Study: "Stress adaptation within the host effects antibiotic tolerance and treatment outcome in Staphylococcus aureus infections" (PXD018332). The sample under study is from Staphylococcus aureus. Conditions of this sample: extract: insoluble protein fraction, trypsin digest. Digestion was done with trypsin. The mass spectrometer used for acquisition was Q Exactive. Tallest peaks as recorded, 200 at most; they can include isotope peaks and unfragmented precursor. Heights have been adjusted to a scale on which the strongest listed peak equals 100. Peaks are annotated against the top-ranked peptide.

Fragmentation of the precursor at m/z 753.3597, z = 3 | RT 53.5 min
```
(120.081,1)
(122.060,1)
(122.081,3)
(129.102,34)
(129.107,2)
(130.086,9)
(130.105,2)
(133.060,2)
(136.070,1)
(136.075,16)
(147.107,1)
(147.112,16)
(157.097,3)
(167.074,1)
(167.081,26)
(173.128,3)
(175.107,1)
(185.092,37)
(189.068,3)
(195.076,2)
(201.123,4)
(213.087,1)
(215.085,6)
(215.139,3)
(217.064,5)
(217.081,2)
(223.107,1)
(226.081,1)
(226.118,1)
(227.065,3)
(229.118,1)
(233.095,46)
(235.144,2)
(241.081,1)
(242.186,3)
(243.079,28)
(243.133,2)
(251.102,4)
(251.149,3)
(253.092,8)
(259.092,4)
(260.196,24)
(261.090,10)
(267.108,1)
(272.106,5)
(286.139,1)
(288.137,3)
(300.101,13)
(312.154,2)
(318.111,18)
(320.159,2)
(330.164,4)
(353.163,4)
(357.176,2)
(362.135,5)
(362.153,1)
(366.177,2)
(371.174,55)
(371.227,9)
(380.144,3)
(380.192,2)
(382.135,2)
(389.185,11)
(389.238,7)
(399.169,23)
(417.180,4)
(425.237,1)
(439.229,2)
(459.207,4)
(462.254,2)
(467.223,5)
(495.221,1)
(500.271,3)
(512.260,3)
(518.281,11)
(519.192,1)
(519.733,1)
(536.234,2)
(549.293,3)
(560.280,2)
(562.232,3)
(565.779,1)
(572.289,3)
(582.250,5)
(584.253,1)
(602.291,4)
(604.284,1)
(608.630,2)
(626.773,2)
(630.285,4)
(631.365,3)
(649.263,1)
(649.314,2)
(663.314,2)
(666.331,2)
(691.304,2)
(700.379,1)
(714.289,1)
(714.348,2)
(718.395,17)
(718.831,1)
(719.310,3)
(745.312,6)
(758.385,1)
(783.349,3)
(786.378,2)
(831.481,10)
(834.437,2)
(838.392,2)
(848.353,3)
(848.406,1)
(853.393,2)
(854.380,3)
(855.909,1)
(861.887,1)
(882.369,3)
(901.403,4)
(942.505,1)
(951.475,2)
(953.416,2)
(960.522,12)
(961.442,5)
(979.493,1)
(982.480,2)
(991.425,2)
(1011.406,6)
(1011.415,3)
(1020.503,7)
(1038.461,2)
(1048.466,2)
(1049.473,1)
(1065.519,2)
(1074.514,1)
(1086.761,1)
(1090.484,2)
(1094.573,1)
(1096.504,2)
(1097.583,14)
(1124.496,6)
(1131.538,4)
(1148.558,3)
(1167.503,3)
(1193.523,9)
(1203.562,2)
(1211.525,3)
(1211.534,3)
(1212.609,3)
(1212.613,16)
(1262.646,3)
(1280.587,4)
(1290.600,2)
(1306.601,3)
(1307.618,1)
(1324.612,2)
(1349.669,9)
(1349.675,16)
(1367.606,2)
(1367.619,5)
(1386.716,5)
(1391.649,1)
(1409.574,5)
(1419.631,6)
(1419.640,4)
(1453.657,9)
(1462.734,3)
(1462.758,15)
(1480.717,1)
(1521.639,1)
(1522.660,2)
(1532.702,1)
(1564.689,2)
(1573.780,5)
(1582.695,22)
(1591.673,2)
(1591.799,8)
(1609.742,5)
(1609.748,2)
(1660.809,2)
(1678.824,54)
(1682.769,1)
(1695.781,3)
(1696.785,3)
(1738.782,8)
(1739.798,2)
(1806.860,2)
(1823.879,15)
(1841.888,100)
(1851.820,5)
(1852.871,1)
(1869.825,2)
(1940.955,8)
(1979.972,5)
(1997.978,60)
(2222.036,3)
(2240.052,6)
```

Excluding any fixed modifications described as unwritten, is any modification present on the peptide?
Modifications to report: none.

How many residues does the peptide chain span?
It contains 19 residues.

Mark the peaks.
147.112  y1
260.196  y2
389.238  y3
518.281  y4
631.365  y5
718.395  y6
831.481  y7
960.522  y8
1097.583  y9
549.293  y9++
1212.609  y10
1349.669  y11
1462.758  y12
1591.799  y13
1678.824  y14
1841.888  y15
1940.955  y16
1997.978  y17
261.090  b2
318.111  b3
417.180  b4
1869.825  b16
129.102  y1-H2O
130.086  y1-NH3
242.186  y2-H2O
371.227  y3-H2O
500.271  y4-H2O
700.379  y6-H2O
942.505  y8-H2O
666.331  y11-H2O++
1573.780  y13-H2O
1660.809  y14-H2O
1823.879  y15-H2O
1979.972  y17-H2O
243.079  b2-H2O
300.101  b3-H2O
399.169  b4-H2O
562.232  b5-H2O
649.263  b6-H2O
1409.574  b12-H2O
1522.660  b13-H2O
861.887  b15-H2O++
1851.820  b16-H2O
233.095  a2
389.185  a4
157.097  int. GV
173.128  int. IS-CO
189.068  int. MG
201.123  int. IS
215.139  int. EL-CO
217.081  int. SE
223.107  int. YS-CO
241.081  int. EE-H2O
243.133  int. EL
251.102  int. YS
251.149  int. LH
253.092  int. HD
259.092  int. EE
267.108  int. HE
288.137  int. MGV
312.154  int. SEL-H2O
320.159  int. GVY
330.164  int. SEL
362.135  int. YSE-H2O
366.177  int. LHD
380.144  int. YSE
380.192  int. ELH
382.135  int. DHE
459.207  int. SIEE
467.223  int. SELH
495.221  int. ELHD
519.192  int. HDHE
136.075  imm(Y)
130.105  y1-H2O iso1

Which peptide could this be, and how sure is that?
1. EMGVYSELHDHEISIEEIK (0.99)
Likely co-fragmented peptide: DQIQGELMQSLDK/2 at m/z 752.87, with b3 357.176, y4 462.254, y7 834.437, y9 1020.503, y10 1148.558